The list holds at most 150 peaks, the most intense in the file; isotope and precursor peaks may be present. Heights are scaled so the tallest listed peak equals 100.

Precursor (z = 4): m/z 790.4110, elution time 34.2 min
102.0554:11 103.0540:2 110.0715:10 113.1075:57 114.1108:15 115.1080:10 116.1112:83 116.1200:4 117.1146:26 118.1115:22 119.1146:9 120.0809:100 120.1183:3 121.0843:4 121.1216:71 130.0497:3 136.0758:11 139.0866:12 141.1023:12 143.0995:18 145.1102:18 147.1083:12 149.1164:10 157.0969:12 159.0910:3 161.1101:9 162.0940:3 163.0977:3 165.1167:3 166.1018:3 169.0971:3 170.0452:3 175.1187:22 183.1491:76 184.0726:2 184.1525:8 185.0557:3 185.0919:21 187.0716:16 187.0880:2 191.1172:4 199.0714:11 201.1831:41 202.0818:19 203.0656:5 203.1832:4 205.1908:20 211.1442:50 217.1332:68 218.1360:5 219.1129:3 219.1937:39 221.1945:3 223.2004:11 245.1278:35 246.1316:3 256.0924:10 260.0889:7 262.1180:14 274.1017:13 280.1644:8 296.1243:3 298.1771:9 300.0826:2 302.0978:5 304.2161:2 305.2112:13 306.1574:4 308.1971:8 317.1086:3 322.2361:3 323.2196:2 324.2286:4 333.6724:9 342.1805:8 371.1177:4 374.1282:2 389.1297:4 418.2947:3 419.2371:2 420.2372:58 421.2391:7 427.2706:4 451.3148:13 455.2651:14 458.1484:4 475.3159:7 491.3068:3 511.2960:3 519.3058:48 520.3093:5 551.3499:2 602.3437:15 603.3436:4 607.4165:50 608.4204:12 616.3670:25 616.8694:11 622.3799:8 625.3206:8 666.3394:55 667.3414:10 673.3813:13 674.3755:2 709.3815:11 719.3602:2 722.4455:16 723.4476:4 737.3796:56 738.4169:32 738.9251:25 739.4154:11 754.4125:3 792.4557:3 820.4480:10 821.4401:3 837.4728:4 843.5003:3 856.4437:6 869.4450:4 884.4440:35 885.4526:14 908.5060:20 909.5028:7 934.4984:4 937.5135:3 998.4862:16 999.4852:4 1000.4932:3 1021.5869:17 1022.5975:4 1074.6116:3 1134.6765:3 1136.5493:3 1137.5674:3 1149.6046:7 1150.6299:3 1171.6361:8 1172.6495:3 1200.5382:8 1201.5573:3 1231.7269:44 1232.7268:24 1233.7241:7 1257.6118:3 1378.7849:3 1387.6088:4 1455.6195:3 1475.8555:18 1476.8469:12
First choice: (+304.21)-DVM(+15.99)AFNSDGESPLPFPIIADDK(+304.21)R
Probability: 0.99
PTMs: an iTRAQ 8-plex tag on the N-terminus, oxidation on M3 and an iTRAQ 8-plex tag on K22; Calculated monoisotopic mass: 3157.6215 Da; Mass error: -2.1 ppm; Bonds covered: 18 of 22; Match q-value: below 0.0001; From protein: Peroxiredoxin-6 (A0A3Q1F219); Organism: Acanthochromis polyacanthus; Precursor neutral mass: 3157.615 Da
Fragment assignments: [(116.11, "reporter"), (121.12, "reporter"), (420.24, "b1+"), (113.11, "reporter"), (737.38, "b4+"), (666.34, "b3+"), (607.42, "y2+"), (519.31, "b2+"), (1231.73, "y8+"), (884.44, "b5+"), (738.42, "y10++"), (117.11, "reporter"), (616.37, "y8++"), (738.93, "y10++ 13C"), (1232.73, "y8+ 13C"), (118.11, "reporter"), (175.12, "y1+"), (908.51, "y5+"), (1475.86, "y10+"), (1021.59, "y6+"), (998.49, "b6+"), (722.45, "y3+"), (602.34, "b3-CH4SO+"), (114.11, "reporter"), (885.45, "b5+ 13C"), (455.27, "int PLPF"), (673.38, "b4-CH4SO+"), (274.10, "int GES"), (305.21, "cleaved tag"), (608.42, "y2+ 13C"), (1476.85, "y10+ 13C"), (709.38, "a4+"), (616.87, "y8++ 13C"), (102.06, "imm. E"), (256.09, "int GES-H2O"), (667.34, "b3+ 13C"), (820.45, "y4-NH3+"), (115.11, "reporter"), (298.18, "int SPL"), (119.11, "reporter"), (280.16, "int SPL-H2O"), (308.20, "int PLP"), (625.32, "int PIIADD"), (1200.54, "b8+"), (342.18, "int PFP"), (421.24, "b1+ 13C"), (909.50, "y5+ 13C"), (1233.72, "y8+ 13C2"), (260.09, "int SDG"), (302.10, "int DGE"), (520.31, "b2+ 13C"), (999.49, "b6+ 13C"), (324.23, "int PII"), (837.47, "y4+"), (723.45, "y3+ 13C"), (389.13, "int SDGE"), (1022.60, "y6+ 13C"), (603.34, "b3-CH4SO+ 13C"), (116.12, "reporter"), (511.30, "y6++"), (1134.68, "y7+"), (1136.55, "b8-CH4SO+"), (1455.62, "b11-H2O+"), (120.12, "reporter"), (491.31, "a2+"), (1378.78, "y9+"), (1000.49, "b6+ 13C2"), (843.50, "y12++"), (317.11, "int NSD"), (719.36, "b4-H2O+"), (304.22, "y2++"), (419.24, "y4++"), (374.13, "int NSDG")]

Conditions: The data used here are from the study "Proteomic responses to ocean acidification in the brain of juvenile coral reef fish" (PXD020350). Organism(s): Acanthochromis polyacanthus. Conditions of this sample: material: whole brain; time: juvenile, 5 weeks old; extract: protein, tryptic peptides, SCX fractionated; mixed channels: control and elevated CO2 (short-term, long-term, inter-generational) for sensitive and tolerant parental phenotypes. Proteins were proteolysed with trypsin. Data were collected on Q Exactive HF.